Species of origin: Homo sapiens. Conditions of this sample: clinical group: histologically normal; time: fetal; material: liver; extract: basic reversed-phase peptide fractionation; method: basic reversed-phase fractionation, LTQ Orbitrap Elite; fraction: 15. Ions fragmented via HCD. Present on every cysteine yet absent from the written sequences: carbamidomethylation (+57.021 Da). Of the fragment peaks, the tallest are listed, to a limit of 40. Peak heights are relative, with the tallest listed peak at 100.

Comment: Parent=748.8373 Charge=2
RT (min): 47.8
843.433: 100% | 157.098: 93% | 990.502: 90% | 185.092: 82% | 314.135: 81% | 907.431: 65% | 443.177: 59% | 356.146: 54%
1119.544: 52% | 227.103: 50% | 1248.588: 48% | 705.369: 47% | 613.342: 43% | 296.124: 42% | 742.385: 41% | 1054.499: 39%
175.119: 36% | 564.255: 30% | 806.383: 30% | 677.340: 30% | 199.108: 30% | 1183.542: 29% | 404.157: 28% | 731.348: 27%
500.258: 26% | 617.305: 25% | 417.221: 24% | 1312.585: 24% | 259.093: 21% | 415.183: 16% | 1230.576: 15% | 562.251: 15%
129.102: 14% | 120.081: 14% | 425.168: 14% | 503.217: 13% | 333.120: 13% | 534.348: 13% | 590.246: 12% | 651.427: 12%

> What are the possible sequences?
SPEEFTEIM(+15.99)NQR
Conf.: 99%

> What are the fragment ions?
120.081,immonium F
157.098,a2
175.119,y1
185.092,b2
199.108,int(PE-CO)
227.103,int(PE)
259.093,int(EE)
296.124,b3-H2O
314.135,b3
356.146,int(PEE)
415.183,a4
417.221,y3
425.168,b4-H2O
443.177,b4
500.258,y4-CH4SO
503.217,int(PEEF)
562.251,a5
564.255,y4
590.246,b5
613.342,y5-CH4SO
677.340,y5
742.385,y6-CH4SO
806.383,y6
843.433,y7-CH4SO
907.431,y7
990.502,y8-CH4SO
1054.499,y8
1119.544,y9-CH4SO
1183.542,y9
1248.588,y10-CH4SO
1312.585,y10

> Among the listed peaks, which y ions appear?
y1, y3, y4, y5, y6, y7, y8, y9 and y10.